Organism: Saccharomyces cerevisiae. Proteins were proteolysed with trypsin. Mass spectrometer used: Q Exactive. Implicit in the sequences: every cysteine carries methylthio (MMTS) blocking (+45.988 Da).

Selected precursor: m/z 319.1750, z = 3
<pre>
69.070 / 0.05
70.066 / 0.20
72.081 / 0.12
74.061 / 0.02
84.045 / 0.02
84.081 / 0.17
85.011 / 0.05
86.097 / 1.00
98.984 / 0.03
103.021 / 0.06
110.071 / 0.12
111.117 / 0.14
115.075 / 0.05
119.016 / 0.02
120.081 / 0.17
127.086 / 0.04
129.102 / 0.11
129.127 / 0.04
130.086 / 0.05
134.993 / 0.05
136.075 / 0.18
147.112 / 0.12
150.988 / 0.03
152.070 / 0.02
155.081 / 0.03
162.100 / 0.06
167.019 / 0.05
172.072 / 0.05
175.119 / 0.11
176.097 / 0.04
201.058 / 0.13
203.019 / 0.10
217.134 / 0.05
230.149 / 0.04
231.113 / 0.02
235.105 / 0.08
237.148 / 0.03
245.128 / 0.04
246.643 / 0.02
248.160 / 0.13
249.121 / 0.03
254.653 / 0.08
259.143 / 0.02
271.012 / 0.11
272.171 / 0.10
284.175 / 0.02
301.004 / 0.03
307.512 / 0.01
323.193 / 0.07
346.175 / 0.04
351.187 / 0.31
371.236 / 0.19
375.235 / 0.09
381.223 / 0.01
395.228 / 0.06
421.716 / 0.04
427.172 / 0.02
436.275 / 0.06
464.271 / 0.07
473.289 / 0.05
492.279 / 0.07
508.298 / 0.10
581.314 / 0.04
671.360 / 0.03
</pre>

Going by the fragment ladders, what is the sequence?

The precursor ion at m/z 319.1750 carries charge 3+, so its neutral mass is 954.503 Da.

Here is the y series, read from the C-terminus and starting from water plus a proton (19.018):
y1 175.119: +156.101 = R
y2 272.171: +97.052 = P
y3 371.236: +99.065 = V
y4 508.298: +137.062 = H
y5 671.360: +163.062 = Y
From the final y ion to the full peptide (MH+): 284.15 = maybe Q + R; order not shown

The steps fix <284.15>YHVPR, where a mass stands for residues that they leave open.

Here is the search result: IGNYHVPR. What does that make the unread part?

IGN weighs 284.148, for the gap of 284.15.
Whole peptide: calculated 954.504 Da, measured 954.503.

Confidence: 99%
Assignments: y(1) (175.119) | y(2) (272.171) | y(3) (371.236) | y(4) (508.298) | y(4)^2 (254.653) | y(5) (671.360) | y(7)^2 (421.716) | int. GN (172.072) | immonium P (70.066) | immonium V (72.081) | immonium L/I (86.097) | immonium H (110.071) | immonium Y (136.075)
Likely co-fragmented peptide: RGHLPFTK (3+, m/z 319.19): y(1) (147.112) | y(2) (248.160) | b(3) (351.187) | y(3) (395.228) | b(4) (464.271) | y(4) (492.279)